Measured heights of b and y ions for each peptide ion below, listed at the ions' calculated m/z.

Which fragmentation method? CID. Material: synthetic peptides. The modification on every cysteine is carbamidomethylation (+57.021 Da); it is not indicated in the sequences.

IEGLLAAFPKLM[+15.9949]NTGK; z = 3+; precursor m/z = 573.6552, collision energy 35
243.134,70 (b2)
300.155,20 (b3)
413.239,20 (b4)
452.750,10 (y8^2)
526.324,30 (b5)
561.802,60 (y10^2)
597.361,110 (b6)
650.870,10 (b12^2)
653.863,190 (y12^2)
710.405,20 (y13^2)
738.916,999 (y14^2)
786.926,10 (b15^2)
803.437,190 (y15^2)

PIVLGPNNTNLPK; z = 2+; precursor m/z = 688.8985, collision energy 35
211.144,100 (b2)
244.166,80 (y2)
310.213,290 (b3)
357.250,20 (y3)
423.297,150 (b4)
449.243,30 (y8^2)
471.293,20 (y4)
477.754,90 (y9^2)
480.318,130 (b5)
534.296,40 (y10^2)
572.340,30 (y5)
583.830,230 (y11^2)
640.372,20 (y12^2)
800.426,10 (y7)
805.457,20 (b8)
897.479,629 (y8)
906.504,20 (b9)
954.500,999 (y9)
1020.547,30 (b10)
1067.584,450 (y10)
1133.631,170 (b11)
1166.653,210 (y11)

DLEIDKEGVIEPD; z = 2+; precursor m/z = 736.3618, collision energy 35
231.098,100 (y2)
358.161,30 (b3)
360.140,40 (y3)
471.245,20 (b4)
473.224,20 (y4)
572.293,20 (y5)
586.272,20 (b5)
621.317,70 (b11^2)
622.306,40 (y11^2)
629.314,40 (y6)
669.843,230 (b12^2)
678.848,70 (y12^2)
714.367,999 (b6)
758.357,20 (y7)
843.409,20 (b7)
886.452,30 (y8)
900.431,20 (b8)
999.499,70 (b9)
1001.479,50 (y9)
1112.583,190 (b10)
1114.563,40 (y10)
1241.626,330 (b11)
1243.605,20 (y11)

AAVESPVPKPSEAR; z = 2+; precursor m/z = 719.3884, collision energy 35
242.150,30 (b3)
246.156,170 (y2)
371.193,40 (b4)
392.719,90 (y7^2)
440.250,30 (b9^2)
442.253,20 (y8^2)
458.225,60 (b5)
490.780,150 (y9^2)
534.296,480 (y10^2)
555.277,90 (b6)
559.283,360 (y5)
596.814,20 (b12^2)
598.817,130 (y11^2)
632.333,30 (b13^2)
648.351,130 (y12^2)
654.346,180 (b7)
683.870,50 (y13^2)
687.378,180 (y6)
784.431,999 (y7)
879.493,30 (b9)
883.500,50 (y8)
980.552,729 (y9)
1067.584,250 (y10)
1192.621,240 (b12)
1196.627,70 (y11)
1263.658,30 (b13)